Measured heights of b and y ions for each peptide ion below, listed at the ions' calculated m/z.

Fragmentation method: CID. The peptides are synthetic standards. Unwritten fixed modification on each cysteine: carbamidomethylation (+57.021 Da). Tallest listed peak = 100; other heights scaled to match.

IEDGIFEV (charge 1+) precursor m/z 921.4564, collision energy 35
358.161 5 b3
394.197 7 y3
415.182 14 b4
507.281 1 y4
528.266 36 b5
564.303 3 y5
675.335 49 b6
679.330 16 y6
804.377 100 b7
808.372 2 y7

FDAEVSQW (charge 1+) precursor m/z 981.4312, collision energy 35
333.156 4 y2
334.140 3 b3
420.188 10 y3
463.182 9 b4
519.256 11 y4
562.251 50 b5
648.299 5 y5
649.283 14 b6
719.336 6 y6
777.341 100 b7

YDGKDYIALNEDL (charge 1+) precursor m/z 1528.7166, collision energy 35
464.214 2 b4
579.241 10 b5
674.336 10 y6
742.304 10 b6
787.420 6 y7
855.388 74 b7
926.425 43 b8
950.483 10 y8
1039.510 83 b9
1065.510 5 y9
1153.552 24 b10
1193.605 6 y10
1250.626 100 y11
1282.595 55 b11
1365.653 2 y12
1397.622 92 b12

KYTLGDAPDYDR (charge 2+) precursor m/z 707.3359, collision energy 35
290.146 2 y2
292.166 11 b2
375.195 2 b7++
393.213 4 b3
453.209 42 y3
506.297 9 b4
511.233 3 y9++
561.757 1 y10++
563.319 6 b5
568.236 5 y4
620.280 2 b11++
643.288 13 y11++
665.289 52 y5
678.346 65 b6
736.326 100 y6
749.383 19 b7
851.353 20 y7
908.374 72 y8
961.463 41 b9
1021.458 31 y9
1122.506 57 y10
1124.526 5 b10
1239.553 23 b11
1285.570 33 y11

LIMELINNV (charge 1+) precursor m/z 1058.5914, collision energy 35
346.172 2 y3
358.216 2 b3
459.256 9 y4
487.258 26 b4
572.340 23 y5
600.343 76 b5
701.383 10 y6
713.427 100 b6
827.470 43 b7
832.423 24 y7
941.512 69 b8

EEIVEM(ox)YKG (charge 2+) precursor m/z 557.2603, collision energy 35
204.134 6 y2
257.620 2 y4++
259.092 8 b2
367.198 12 y3
371.676 6 y6++
372.177 11 b3
428.218 22 y7++
471.245 14 b4
492.739 16 y8++
514.233 36 y4
519.744 91 b8++
600.288 3 b5
643.276 100 y5
742.344 50 y6
747.323 2 b6
855.428 19 y7
910.386 10 b7
984.471 4 y8

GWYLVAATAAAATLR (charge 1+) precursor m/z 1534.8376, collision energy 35
520.255 33 b4
531.325 31 y5
602.362 41 y6
619.324 41 b5
673.399 51 y7
690.361 100 b6
761.398 93 b7
774.447 61 y8
845.484 69 y9
862.446 34 b8
916.521 57 y10
933.483 49 b9
1004.520 62 b10
1015.589 54 y11
1075.557 66 b11
1128.674 72 y12
1146.594 44 b12
1247.642 26 b13
1291.737 97 y13
1360.726 8 b14
1477.816 26 y14

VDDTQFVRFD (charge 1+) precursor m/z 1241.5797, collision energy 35
536.283 1 y4
805.373 2 b7
811.410 1 y6
912.457 100 y7
961.474 16 b8
1027.484 100 y8
1108.542 24 b9
1142.511 1 y9

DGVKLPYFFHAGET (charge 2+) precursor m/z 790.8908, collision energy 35
272.124 3 b3
400.219 8 b4
513.303 28 b5
514.226 14 y5
602.811 14 b10++
610.356 2 b6
638.330 18 b11++
655.332 13 y11++
661.294 9 y6
666.840 7 b12++
704.867 1 y12++
731.362 51 b13++
733.377 42 y13++
773.419 6 b7
808.362 6 y7
920.488 7 b8
971.426 4 y8
1067.556 13 b9
1068.479 100 y9
1181.563 23 y10
1204.615 6 b10
1309.658 3 y11

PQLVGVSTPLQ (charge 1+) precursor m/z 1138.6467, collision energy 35
339.203 12 b3
357.213 7 y3
438.271 19 b4
458.261 4 y4
495.293 14 b5
545.293 4 y5
594.361 94 b6
644.361 3 y6
681.393 20 b7
701.383 22 y7
782.441 100 b8
800.451 10 y8
879.493 8 b9
913.535 20 y9
992.578 58 b10
1041.594 12 y10

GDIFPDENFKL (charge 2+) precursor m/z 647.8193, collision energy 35
260.197 9 y2
286.140 19 b3
407.265 2 y3
431.719 4 y7++
433.208 28 b4
505.253 24 y8++
521.308 4 y4
530.261 3 b5
561.795 11 y9++
582.272 52 b10++
619.309 25 y10++
765.378 3 y6
774.330 3 b7
862.430 100 y7
888.373 3 b8
1009.499 20 y8
1035.442 14 b9
1163.537 3 b10